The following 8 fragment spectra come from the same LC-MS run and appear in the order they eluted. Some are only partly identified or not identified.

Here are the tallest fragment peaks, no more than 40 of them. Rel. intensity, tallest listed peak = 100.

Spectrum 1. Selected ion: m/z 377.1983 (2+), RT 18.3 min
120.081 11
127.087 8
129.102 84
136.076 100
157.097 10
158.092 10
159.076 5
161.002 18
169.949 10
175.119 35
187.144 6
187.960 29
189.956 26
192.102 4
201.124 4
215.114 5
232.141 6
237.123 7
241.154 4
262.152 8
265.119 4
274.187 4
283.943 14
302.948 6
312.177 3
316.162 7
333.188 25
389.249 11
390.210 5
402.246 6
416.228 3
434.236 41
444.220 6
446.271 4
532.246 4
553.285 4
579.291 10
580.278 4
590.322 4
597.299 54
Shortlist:
#1 GVYTTGR - fairly high, 95%
Elemental formula: C32H52N10O11 | Precursor mass error: +0.5 ppm | Source protein: DNA replication licensing factor MCM7 (MCM7, F2TZZ7) | Taxon: Salpingoeca rosetta | Precursor neutral mass: 752.382 Da
Ions assigned: 136.08 (imm. Y), 129.10 (a2+), 597.30 (y5+), 434.24 (y4+), 175.12 (y1+), 333.19 (y3+), 157.10 (b2+), 158.09 (y1-NH3+), 579.29 (y5-H2O+), 237.12 (int YT-CO), 316.16 (y3-NH3+), 232.14 (y2+), 215.11 (y2-NH3+), 159.08 (int TG), 265.12 (int YT), 580.28 (y5-NH3+), 416.23 (y4-H2O+)

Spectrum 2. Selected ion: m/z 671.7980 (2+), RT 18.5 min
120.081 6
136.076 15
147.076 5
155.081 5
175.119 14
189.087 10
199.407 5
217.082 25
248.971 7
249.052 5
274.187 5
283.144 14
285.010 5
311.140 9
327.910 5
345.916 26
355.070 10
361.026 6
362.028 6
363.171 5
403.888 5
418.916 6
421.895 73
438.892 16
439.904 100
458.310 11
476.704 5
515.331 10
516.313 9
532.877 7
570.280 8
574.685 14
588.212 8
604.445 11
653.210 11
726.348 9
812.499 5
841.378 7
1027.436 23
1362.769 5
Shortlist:
#1 SEVGEDGEEHVR - fairly high, 90%
Elemental formula: C53H83N17O24 | Precursor mass error: +1.3 ppm | Source protein: Kinesin-like protein (PTSG_04715, F2U9H9) | Taxon: Salpingoeca rosetta | Precursor neutral mass: 1341.581 Da
Ions assigned: 217.08 (b2+), 1027.44 (y9+), 175.12 (y1+), 189.09 (a2+), 726.35 (y6+), 841.38 (y7+), 476.70 (y8-H2O++), 274.19 (y2+)

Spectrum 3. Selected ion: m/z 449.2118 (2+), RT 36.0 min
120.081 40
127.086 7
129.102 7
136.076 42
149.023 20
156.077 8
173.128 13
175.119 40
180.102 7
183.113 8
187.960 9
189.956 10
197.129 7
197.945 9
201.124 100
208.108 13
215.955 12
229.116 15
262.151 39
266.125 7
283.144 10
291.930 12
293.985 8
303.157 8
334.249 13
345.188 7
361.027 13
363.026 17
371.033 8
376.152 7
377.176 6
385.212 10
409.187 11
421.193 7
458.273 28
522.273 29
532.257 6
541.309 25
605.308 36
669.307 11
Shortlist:
#1 DLM[Oxidation]LM[Oxidation]SR - medium, 80%
#2 anything else - very low, 20%
Precursor neutral mass: 896.409 Da
Ions assigned: 201.12 (a2+), 175.12 (y1+), 262.15 (y2+), 605.31 (y5-CH4SO+), 522.27 (y4+), 458.27 (y4-CH4SO+), 229.12 (b2+), 669.31 (y5+), 409.19 (y3+), 345.19 (y3-CH4SO+), 376.15 (b3+)

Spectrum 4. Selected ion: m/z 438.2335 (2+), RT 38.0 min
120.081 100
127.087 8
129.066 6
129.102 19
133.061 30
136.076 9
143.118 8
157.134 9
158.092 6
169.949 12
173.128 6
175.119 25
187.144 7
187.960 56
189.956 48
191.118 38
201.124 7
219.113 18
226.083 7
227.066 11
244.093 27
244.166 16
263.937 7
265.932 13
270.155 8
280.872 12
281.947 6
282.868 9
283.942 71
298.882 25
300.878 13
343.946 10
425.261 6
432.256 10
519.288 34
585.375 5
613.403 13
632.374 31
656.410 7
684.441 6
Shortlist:
#1 DQLSSLGR - medium, 80%
#2 anything else - very low, 20%
Precursor neutral mass: 874.452 Da
Ions assigned: 519.29 (y5+), 632.37 (y6+), 244.09 (b2+), 175.12 (y1+), 227.07 (b2-NH3+), 432.26 (y4+), 226.08 (b2-H2O+), 158.09 (y1-NH3+)

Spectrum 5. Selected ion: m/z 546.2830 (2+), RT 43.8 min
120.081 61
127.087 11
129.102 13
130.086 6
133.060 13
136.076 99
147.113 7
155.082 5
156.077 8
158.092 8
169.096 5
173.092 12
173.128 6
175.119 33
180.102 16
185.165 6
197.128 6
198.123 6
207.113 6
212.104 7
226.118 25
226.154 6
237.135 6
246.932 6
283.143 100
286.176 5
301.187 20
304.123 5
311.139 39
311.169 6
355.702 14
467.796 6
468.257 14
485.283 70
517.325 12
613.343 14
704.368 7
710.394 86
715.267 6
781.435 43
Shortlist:
#1 FYAPQPNVR - medium, 75%
#2 anything else - very low, 25%
Precursor neutral mass: 1090.551 Da
Ions assigned: 283.14 (a2+), 136.08 (imm. Y), 710.39 (y6+), 485.28 (y4+), 120.08 (imm. F), 781.44 (y7+), 311.14 (b2+), 175.12 (y1+), 226.12 (int PQ), 468.26 (y4-NH3+), 613.34 (y5+), 355.70 (y6++), 158.09 (y1-NH3+), 212.10 (int PN), 311.17 (int PNV), 198.12 (int PQ-CO), 169.10 (int AP)

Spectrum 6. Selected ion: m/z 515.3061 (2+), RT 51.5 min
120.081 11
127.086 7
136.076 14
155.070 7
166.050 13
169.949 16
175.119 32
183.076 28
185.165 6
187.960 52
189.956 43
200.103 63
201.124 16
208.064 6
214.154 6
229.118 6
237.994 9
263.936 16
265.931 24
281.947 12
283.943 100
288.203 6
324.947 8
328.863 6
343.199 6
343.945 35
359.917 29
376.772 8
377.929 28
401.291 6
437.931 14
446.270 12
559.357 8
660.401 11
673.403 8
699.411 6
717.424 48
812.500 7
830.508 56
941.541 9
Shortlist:
#1 AQLGTLALSR - high, 98%
Elemental formula: C44H80N14O14 | Precursor mass error: -0.2 ppm | Source protein: Calponin-homology (CH) domain-containing protein (PTSG_08956, F2ULS9) | Taxon: Salpingoeca rosetta | Precursor neutral mass: 1028.598 Da
Ions assigned: 200.10 (b2+), 830.51 (y8+), 717.42 (y7+), 175.12 (y1+), 183.08 (b2-NH3+), 446.27 (y4+), 660.40 (y6+), 941.54 (y9-NH3+), 559.36 (y5+), 812.50 (y8-H2O+), 343.20 (int GTLA), 699.41 (y7-H2O+)

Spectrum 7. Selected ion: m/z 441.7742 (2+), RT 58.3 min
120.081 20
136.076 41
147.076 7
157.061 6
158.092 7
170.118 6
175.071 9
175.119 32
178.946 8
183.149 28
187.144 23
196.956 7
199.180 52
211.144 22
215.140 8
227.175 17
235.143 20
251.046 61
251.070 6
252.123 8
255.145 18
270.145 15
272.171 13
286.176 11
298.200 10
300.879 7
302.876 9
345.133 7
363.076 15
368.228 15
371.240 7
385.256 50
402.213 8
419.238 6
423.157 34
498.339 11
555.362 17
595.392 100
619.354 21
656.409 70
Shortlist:
#1 SSLPLPLR - fairly high, 90%
Elemental formula: C40H71N11O11 | Precursor mass error: +0.4 ppm | Source protein: Trafficking protein particle complex subunit 11 domain-containing protein (PTSG_12906, F2ULN6) | Taxon: Salpingoeca rosetta | Precursor neutral mass: 881.534 Da
Ions assigned: 595.39 (y5+), 385.26 (y3+), 175.12 (y1+), 368.23 (y3-NH3+), 270.15 (b3-H2O+), 498.34 (y4+), 298.20 (y5++), 175.07 (b2+), 147.08 (a2+), 158.09 (y1-NH3+), 157.06 (b2-H2O+)

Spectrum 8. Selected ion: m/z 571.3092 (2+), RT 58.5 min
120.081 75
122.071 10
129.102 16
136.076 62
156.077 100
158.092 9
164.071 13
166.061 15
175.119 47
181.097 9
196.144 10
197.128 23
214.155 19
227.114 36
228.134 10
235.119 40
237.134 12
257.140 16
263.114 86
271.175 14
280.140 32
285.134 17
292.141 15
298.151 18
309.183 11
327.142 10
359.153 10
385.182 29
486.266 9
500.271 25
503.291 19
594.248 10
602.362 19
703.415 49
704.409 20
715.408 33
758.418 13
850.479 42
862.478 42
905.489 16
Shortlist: unknown
Precursor neutral mass: 1140.604 Da

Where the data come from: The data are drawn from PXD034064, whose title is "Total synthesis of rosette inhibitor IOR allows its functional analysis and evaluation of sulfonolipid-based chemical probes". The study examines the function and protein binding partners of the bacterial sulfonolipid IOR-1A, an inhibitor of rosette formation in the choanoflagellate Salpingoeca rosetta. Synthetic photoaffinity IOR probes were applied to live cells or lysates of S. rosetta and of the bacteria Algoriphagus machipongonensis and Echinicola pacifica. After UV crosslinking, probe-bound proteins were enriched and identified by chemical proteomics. The sample was digested using trypsin.